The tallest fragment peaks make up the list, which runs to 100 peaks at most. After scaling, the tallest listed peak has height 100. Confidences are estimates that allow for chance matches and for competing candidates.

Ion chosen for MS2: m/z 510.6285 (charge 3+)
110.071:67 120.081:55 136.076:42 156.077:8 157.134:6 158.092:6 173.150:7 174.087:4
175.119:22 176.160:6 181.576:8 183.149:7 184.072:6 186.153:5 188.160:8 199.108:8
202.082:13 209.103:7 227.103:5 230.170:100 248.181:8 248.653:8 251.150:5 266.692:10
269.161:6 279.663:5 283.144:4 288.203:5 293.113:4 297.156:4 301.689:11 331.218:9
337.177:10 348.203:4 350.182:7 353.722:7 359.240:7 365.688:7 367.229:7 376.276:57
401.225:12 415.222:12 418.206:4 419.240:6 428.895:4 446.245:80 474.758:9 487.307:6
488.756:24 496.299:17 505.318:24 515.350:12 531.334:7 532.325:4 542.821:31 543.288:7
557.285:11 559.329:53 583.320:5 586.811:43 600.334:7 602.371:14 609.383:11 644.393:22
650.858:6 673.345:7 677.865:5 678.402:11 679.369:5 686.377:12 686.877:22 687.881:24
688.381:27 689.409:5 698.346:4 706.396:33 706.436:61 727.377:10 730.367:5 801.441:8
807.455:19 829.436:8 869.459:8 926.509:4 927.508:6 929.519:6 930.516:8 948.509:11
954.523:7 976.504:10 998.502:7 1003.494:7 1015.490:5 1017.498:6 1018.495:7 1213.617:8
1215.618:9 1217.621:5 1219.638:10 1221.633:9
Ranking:
- [TMT6plex]-TDLFYERK[TMT6plex] | 99%
Formula: C65[13C]8H114N14[15N]2O19
Theoretical neutral mass: 1528.8655 Da
Error: -1.2 ppm
Cleavages seen: 7 of 7
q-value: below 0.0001
From protein: PHD finger-like domain-containing protein 5A (Phf5a, P83870)
Location: 96-103
Taxon: Mus musculus
Measured neutral mass: 1528.864 Da
Stretches of unproven order: none
Fragment assignments: 376.276 -> y1; 266.692 -> y2++; 542.821 -> y6++; 600.334 -> y7++; 331.218 -> b1; 446.245 -> b2; 559.329 -> b3; 706.396 -> b4; 869.459 -> b5; 998.502 -> b6; 515.350 -> y2-NH3; 644.393 -> y3-NH3; 807.455 -> y4-NH3; 954.523 -> y5-NH3; 688.381 -> b4-H2O; 531.334 -> a3; 678.402 -> a4; 120.081 -> immonium F; 136.076 -> immonium Y; 230.170 -> whole tag

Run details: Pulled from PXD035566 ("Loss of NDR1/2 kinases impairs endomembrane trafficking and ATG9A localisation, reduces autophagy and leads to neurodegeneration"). The sample derives from Mus musculus. Recorded for this sample: strain: C57BL/6J background; material: hippocampus; time: postnatal day 20; extract: total proteome (phospho-enrichment flow-through), high-pH reversed-phase fraction; tmt mix: 5 control and 5 Ndr1/2 double knockout hippocampi; fraction: high-pH fraction 4. Proteolysis: trypsin. Instrument: Orbitrap Eclipse; fragmentation: HCD.